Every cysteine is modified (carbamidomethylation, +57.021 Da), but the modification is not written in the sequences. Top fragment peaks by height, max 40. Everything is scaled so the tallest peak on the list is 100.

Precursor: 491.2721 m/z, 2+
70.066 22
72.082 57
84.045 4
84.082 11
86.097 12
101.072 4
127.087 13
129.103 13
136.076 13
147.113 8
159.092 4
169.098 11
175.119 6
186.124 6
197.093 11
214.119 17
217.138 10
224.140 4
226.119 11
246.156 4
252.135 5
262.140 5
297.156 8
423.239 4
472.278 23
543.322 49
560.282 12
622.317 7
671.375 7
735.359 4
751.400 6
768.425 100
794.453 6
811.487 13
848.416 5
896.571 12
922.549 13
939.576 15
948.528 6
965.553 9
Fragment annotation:
- y1 +K, 147.113
- y2 +D, 262.140
- y4 +PL, 472.278
- y6 +QA, 671.375
- y7 +P, 768.425
- b2 +VN, 214.119
- y1-H2O, 129.103
- y7-NH3, 751.400
- b2-NH3, 197.093
- a2, 186.124
- int AP, 169.098
- int PQ, 226.119
- int PQA, 297.156
- int PQAPLD, 622.317
- imm(P), 70.066
- imm(V), 72.082
- imm(Q-NH3), 84.045
- imm(K-NH3), 84.082
- imm(L/I), 86.097
- imm(Q), 101.072
Peptide call: VNPQAPLDK, firm
Molecular formula: C43H72N12O14
Calculated mass: 980.5291 Da
Cleavages seen: 5 of 8
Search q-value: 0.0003
Neutral mass: 980.530 Da

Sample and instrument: Taxonomy: Enterobacter cloacae. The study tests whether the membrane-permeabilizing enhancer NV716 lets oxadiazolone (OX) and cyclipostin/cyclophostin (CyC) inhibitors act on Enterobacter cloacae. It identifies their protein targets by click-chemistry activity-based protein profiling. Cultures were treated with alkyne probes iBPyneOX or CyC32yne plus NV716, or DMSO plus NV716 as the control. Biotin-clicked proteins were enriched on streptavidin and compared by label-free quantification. The protease here was trypsin. These spectra were measured on Q Exactive Plus. Fragment m/z values are singly charged equivalents where a charge could be assigned, and as recorded otherwise.